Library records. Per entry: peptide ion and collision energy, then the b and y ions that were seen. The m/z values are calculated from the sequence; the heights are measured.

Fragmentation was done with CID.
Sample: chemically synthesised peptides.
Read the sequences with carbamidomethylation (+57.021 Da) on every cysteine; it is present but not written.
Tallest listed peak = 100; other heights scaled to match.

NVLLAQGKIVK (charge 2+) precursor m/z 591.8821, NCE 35
214.1186 28 b2
246.1812 12 y2
272.6945 5 y5^2+
327.2027 47 b3
359.2653 14 y3
372.2423 13 y7^2+
412.7531 11 b8^2+
428.7844 9 y8^2+
440.2867 11 b4
469.2951 9 b9^2+
485.3264 100 y9^2+
487.3603 9 y4
511.3239 18 b5
534.8606 16 y10^2+
544.3817 34 y5
639.3824 13 b6
672.4403 31 y6
696.4039 10 b7
743.4774 77 y7
824.4988 9 b8
856.5615 75 y8
937.5829 35 b9
969.6455 65 y9
1036.6514 76 b10

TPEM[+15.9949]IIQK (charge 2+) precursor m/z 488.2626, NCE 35
147.1128 4 y1
199.1077 7 b2
275.1714 10 y2
328.1503 3 b3
388.2554 10 y3
389.2124 7 y6^2+
437.7388 100 y7^2+
475.1857 3 b4
501.3395 6 y4
588.2698 7 b5
648.3749 11 y5
701.3538 12 b6
777.4175 24 y6
829.4124 14 b7
874.4703 5 y7

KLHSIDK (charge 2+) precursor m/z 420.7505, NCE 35
147.1128 1 y1
231.6316 1 y4^2+
242.1863 6 b2
262.1397 1 y2
290.1843 1 b5^2+
300.1610 1 y5^2+
347.6978 1 b6^2+
356.7030 1 y6^2+
375.2238 1 y3
466.2773 1 b4
579.3613 1 b5
599.3148 8 y5
694.3882 13 b6
712.3988 100 y6

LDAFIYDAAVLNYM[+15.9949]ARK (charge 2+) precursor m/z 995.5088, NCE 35
300.1554 3 b3
303.2139 2 y2
374.2510 2 y3
447.2238 18 b4
521.2864 8 y4
541.2948 2 y9^2+
560.3079 10 b5
576.8134 6 y10^2+
634.3268 6 y11^2+
684.3497 15 y5
715.8585 10 y12^2+
723.3712 12 b6
772.4005 16 y13^2+
798.3927 41 y6
838.3981 25 b7
845.9347 17 y14^2+
881.4532 100 y15^2+
909.4352 19 b8
911.4767 69 y7
922.4560 13 b16^2+
938.9667 15 y16^2+
980.4724 38 b9
1010.5452 36 y8
1079.5408 20 b10
1081.5823 35 y9
1152.6194 64 y10
1192.6249 8 b11
1267.6464 41 y11
1306.6677 4 b12
1430.7097 59 y12
1469.7311 4 b13
1543.7937 10 y13
1616.7665 2 b14
1687.8036 1 b15
1690.8622 1 y14
1761.8993 1 y15
1843.9048 5 b16

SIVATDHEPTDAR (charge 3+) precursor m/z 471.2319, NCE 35
175.1190 1 y1
181.0951 1 y3^2+
201.1234 22 b2
246.1561 6 y2
280.1454 1 y5^2+
300.1918 8 b3
361.1830 1 y3
371.2289 3 b4
413.1961 2 y7^2+
427.2061 2 b8^2+
462.2307 15 y4
472.2766 1 b5
521.2334 17 y9^2+
526.2563 1 b10^2+
556.7520 48 y10^2+
559.2834 2 y5
583.7698 3 b11^2+
587.3035 1 b6
606.2862 100 y11^2+
619.2884 1 b12^2+
662.8282 1 y12^2+
688.3260 1 y6
724.3624 1 b7
825.3849 1 y7
853.4050 1 b8
950.4578 1 b9

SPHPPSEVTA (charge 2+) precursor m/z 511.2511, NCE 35
185.0921 1 b2
191.1026 20 y2
290.1711 2 y3
322.1510 3 b3
366.6692 1 b7^2+
416.2034 8 b8^2+
419.2037 3 b4
419.2087 3 y8^2+
419.2137 3 y4
466.7273 100 b9^2+
506.2457 1 y5
516.2565 1 b5
603.2885 1 b6
603.2985 1 y6
700.3512 4 y7
732.3311 5 b7
831.3995 50 b8
837.4101 1 y8
932.4472 2 b9
934.4629 1 y9

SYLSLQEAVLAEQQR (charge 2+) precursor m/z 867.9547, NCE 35
251.1026 1 b2
303.1775 5 y2
364.1867 1 b3
431.2361 28 y3
451.2187 2 b4
522.2776 1 y9^2+
560.2787 82 y4
564.3028 4 b5
586.3069 1 y10^2+
631.3158 100 y5
642.8489 1 y11^2+
686.3650 2 y12^2+
692.3614 5 b6
742.9070 3 y13^2+
744.3999 85 y6
821.4039 12 b7
843.4683 31 y7
892.4411 13 b8
914.5054 23 y8
991.5095 39 b9
1043.5480 20 y9
1104.5935 40 b10
1171.6066 20 y10
1175.6306 39 b11
1284.6907 7 y11
1304.6732 21 b12
1371.7227 7 y12
1432.7318 6 b13
1484.8068 1 y13
1560.7904 7 b14

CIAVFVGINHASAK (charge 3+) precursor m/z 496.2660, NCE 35
147.1128 2 y1
218.1499 2 y2
257.1426 1 y5^2+
274.1220 17 b2
305.1819 1 y3
314.1641 1 y6^2+
345.1591 10 b3
370.7061 3 y7^2+
376.2191 2 y4
399.2169 7 y8^2+
444.2275 5 b4
448.7511 9 y9^2+
513.2780 6 y5
522.2853 40 y10^2+
556.2895 2 b10^2+
571.8195 16 y11^2+
591.2960 3 b5
607.3380 100 y12^2+
627.3209 8 y6
635.3240 5 b12^2+
663.8801 1 y13^2+
690.3643 1 b6
740.4050 2 y7
747.3858 4 b7
797.4265 8 y8
860.4698 1 b8
896.4948 2 y9
974.5128 1 b9
1043.5632 1 y10
1182.6088 1 b11

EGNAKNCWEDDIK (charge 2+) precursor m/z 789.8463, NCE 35
260.1969 29 y2
301.1143 6 b3
372.1514 7 b4
375.2238 18 y3
403.1900 3 y6^2+
483.2053 11 y7^2+
490.2508 17 y4
500.2463 8 b5
540.2267 3 y8^2+
545.2245 6 b9^2+
604.2742 8 y9^2+
619.2933 18 y5
639.7928 11 y10^2+
660.2515 13 b11^2+
696.8143 13 y11^2+
716.7935 10 b12^2+
725.3250 100 y12^2+
774.3199 7 b7
805.3727 14 y6
960.3992 5 b8
965.4033 19 y7
1079.4463 71 y8
1089.4418 8 b9
1204.4688 19 b10
1207.5413 15 y9
1278.5784 6 y10
1319.4957 55 b11
1392.6212 1 y11
1432.5797 12 b12

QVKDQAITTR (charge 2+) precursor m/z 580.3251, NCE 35
175.1190 10 y1
228.1343 8 b2
276.1666 9 y2
300.1610 1 b5^2+
335.6796 1 b6^2+
356.2292 3 b3
377.2143 66 y3
392.2216 2 b7^2+
402.7141 1 y7^2+
466.7616 100 y8^2+
471.2562 14 b4
490.2984 29 y4
493.2693 3 b9^2+
516.2958 24 y9^2+
561.3355 41 y5
599.3148 4 b5
670.3519 5 b6
689.3940 84 y6
783.4359 6 b7
804.4210 80 y7
884.4836 1 b8
932.5160 46 y8
985.5313 6 b9
1031.5844 1 y9